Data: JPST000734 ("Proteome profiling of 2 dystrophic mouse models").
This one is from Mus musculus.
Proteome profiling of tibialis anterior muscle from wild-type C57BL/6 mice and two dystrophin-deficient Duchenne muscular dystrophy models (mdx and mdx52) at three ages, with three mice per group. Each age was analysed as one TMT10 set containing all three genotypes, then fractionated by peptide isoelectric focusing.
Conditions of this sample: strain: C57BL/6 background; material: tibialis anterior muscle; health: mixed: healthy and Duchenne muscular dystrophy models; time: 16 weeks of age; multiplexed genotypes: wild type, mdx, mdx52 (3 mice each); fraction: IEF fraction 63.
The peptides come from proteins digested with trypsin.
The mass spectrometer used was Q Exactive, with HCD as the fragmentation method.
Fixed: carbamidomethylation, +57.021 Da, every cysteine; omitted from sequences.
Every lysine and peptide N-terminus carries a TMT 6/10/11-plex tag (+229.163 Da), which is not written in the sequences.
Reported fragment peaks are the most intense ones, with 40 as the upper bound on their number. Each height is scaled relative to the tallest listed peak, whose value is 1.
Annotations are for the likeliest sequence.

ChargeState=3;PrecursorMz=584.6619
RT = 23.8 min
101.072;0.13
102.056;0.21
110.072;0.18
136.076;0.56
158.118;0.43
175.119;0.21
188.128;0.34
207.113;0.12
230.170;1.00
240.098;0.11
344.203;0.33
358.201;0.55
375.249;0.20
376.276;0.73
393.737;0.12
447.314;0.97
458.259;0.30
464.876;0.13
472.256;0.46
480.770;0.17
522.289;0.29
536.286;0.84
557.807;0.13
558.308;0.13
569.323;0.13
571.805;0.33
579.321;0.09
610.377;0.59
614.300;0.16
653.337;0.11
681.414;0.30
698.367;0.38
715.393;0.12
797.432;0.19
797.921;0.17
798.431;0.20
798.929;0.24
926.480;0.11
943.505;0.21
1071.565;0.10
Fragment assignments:
376.276,y1
447.314,y2
610.377,y3
681.414,y4
715.393,b4
358.201,b4++
943.505,b6
472.256,b6++
1071.565,b7
536.286,b7++
571.805,b8++
653.337,b9++
569.323,b3-NH3
698.367,b4-NH3
797.432,b5-NH3
926.480,b6-NH3
101.072,immonium Q
102.056,immonium E
136.076,immonium Y
230.170,whole tag
798.431,b5-NH3 13C
Proposed peptide: ERAEVEQAYAK [near certain]
Modified residues: only the fixed ones | Chemical formula: C71[13C]8H128N18[15N]2O24 | Mass error: +1.1 ppm | Matched intensity: 68% | Backbone bonds with an ion: 6 of 10 | From protein: Cdc42-interacting protein 4 (Trip10, Q8CJ53) | Protein positions: 34-44 | Protein's organism: Mus musculus | Residues whose order the peaks leave open: E1-E4, V5-E6